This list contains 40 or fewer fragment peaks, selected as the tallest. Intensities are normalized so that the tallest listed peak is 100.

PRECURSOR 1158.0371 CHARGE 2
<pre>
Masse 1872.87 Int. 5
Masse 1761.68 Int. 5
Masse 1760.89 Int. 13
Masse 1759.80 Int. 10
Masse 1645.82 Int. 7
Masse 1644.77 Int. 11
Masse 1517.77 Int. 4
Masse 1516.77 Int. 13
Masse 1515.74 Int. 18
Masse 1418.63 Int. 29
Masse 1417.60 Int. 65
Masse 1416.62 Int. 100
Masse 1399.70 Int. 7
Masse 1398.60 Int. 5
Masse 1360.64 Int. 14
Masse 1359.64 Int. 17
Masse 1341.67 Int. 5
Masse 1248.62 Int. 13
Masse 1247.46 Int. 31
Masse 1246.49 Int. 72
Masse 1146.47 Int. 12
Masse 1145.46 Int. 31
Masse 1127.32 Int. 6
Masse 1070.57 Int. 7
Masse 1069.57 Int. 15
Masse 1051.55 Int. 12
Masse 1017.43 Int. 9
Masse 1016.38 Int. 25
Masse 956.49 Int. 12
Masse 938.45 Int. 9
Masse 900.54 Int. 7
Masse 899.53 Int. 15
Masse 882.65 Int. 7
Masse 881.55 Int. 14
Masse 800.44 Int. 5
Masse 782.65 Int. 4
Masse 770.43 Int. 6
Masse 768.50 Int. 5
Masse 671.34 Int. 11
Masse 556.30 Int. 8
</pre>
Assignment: LTEVLDEVGLTEDMVDDMYK - firm, 99%
Molecular formula: C99H159N21O38S2; Bonds covered: 8 of 19; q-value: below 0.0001; Precursor neutral mass: 2314.060 Da
Fragment annotation:
y6+: 770.43
y8+: 1016.38
y9+: 1145.46
y10+: 1246.49
y11+: 1359.64
y12+: 1416.62
y13+: 1515.74
y16+: 1872.87
b7+: 800.44
b8+: 899.53
b9+: 956.49
b10+: 1069.57
y9-H2O+: 1127.32
y11-H2O+: 1341.67
y12-H2O+: 1398.60
y12-NH3+: 1399.70
b8-H2O+: 881.55
b9-H2O+: 938.45
b10-H2O+: 1051.55
b6+ or y5+: 671.34
y14+ or b15+: 1644.77
y15+ or b16+: 1759.80
b8-H2O+ 13C: 882.65
b8+ 13C: 900.54
y8+ 13C: 1017.43
b10+ 13C: 1070.57
y9+ 13C: 1146.47
y10+ 13C: 1247.46
y11+ 13C: 1360.64
y12+ 13C: 1417.60
y13+ 13C: 1516.77

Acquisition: The study's record names Bathymodiolus thermophilus and Bathymodiolus azoricus. Sample conditions: material: gill tissue. Digestion: trypsin. Expect fragment mass errors of up to 0.5 m/z.